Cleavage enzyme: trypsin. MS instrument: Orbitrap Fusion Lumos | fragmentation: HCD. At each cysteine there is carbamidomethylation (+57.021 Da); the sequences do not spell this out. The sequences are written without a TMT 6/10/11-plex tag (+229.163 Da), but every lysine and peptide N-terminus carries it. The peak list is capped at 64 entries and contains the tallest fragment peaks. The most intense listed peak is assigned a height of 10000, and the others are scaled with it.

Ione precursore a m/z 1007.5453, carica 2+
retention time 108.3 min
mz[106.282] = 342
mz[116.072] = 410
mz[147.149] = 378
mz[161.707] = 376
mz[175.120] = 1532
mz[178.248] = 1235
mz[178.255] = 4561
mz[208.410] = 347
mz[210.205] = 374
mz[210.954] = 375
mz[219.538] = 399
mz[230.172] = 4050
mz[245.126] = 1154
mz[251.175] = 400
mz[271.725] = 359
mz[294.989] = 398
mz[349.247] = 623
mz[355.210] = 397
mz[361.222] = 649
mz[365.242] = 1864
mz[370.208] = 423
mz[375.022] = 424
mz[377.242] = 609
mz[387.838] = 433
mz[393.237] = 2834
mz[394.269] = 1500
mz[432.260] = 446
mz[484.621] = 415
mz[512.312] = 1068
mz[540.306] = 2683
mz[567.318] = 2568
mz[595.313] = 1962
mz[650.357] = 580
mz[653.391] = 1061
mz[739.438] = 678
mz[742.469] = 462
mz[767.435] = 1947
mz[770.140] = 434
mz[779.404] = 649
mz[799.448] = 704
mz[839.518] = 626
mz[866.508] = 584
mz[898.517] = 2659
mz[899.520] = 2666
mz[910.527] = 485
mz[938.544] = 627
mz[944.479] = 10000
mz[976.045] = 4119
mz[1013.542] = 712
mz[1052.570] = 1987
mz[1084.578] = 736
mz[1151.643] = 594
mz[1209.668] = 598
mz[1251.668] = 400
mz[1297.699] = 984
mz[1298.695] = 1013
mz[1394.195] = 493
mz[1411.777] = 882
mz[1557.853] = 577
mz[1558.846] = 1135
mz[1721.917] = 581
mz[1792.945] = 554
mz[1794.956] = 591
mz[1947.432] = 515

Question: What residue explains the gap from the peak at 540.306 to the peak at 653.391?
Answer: It works out to 113.085, which fits leucine or isoleucine (L/I) (residue mass 113.084).

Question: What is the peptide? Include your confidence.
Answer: YFLNVADVGLGGM(+15.99)AVSR, confident, 99%

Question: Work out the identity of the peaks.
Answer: {"y1": 175.120, "y3": 361.222, "y4": 432.260, "b1": 393.237, "b2": 540.306, "b3": 653.391, "b4": 767.435, "b5": 866.508, "b7": 1052.570, "b8": 1151.643, "y2-NH3": 245.126, "y9-CH4SO": 799.448, "y10-CH4SO": 898.517, "y11-CH4SO": 1013.542, "y12-CH4SO": 1084.578, "y14-CH4SO": 1297.699, "y16-CH4SO": 1557.853, "a1": 365.242, "a2": 512.312, "a4": 739.438, "intact tag": 230.172, "y10-CH4SO+i": 899.520, "y14-CH4SO+i": 1298.695}

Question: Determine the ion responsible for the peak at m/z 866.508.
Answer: You are looking at b5 at m/z 866.508, which corresponds to the first 5 residues (YFLNV), charge 1+.